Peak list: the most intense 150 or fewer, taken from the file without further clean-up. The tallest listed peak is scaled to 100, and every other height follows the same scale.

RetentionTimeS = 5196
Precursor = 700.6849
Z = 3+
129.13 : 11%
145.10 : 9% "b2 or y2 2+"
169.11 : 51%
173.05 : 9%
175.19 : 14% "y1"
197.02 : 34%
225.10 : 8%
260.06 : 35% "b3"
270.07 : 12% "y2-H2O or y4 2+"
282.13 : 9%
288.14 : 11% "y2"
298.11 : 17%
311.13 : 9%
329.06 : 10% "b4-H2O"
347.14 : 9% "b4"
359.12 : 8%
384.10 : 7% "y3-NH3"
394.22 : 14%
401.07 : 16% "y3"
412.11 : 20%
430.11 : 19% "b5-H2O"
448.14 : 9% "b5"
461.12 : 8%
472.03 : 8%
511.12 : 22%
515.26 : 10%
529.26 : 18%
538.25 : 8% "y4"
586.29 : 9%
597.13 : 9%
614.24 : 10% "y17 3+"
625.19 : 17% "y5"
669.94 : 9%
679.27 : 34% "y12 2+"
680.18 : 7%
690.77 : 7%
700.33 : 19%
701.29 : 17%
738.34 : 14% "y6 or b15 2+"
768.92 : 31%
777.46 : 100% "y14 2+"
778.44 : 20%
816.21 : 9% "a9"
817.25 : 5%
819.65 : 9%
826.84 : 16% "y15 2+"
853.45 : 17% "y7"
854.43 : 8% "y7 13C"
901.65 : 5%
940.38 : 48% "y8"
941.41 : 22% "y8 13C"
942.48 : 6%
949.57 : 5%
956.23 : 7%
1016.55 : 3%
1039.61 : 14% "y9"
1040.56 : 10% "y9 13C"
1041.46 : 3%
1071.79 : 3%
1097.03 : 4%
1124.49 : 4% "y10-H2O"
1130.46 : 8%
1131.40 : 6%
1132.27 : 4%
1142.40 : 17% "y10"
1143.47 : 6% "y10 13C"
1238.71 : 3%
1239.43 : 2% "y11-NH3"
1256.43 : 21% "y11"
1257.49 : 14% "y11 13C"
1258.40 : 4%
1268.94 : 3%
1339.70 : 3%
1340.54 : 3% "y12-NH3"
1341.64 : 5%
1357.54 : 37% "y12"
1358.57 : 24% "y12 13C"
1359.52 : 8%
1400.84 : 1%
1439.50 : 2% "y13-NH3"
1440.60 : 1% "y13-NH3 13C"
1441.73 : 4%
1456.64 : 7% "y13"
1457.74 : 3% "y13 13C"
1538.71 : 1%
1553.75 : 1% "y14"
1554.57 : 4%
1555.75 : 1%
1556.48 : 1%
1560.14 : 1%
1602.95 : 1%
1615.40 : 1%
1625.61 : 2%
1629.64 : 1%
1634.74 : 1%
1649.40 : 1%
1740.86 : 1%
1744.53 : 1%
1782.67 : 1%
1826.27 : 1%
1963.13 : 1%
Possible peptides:
* SGDSTVPVTNCVSDISHLIR	confident, 99%
Precursor mass error: +0.5 ppm | Share of listed intensity explained: 56% | Bond coverage: 16 of 19 | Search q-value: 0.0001

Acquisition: The analysed material came from Xenopus laevis. The sample: material: egg extract; extract: biotinylated H3.3 N-terminal tail peptide pull-down, streptavidin beads. Enzyme: trypsin. The mass spectrometer used was Orbitrap Fusion, with HCD as the fragmentation method. Low-resolution MS/MS; allow 0.5 m/z on fragment masses.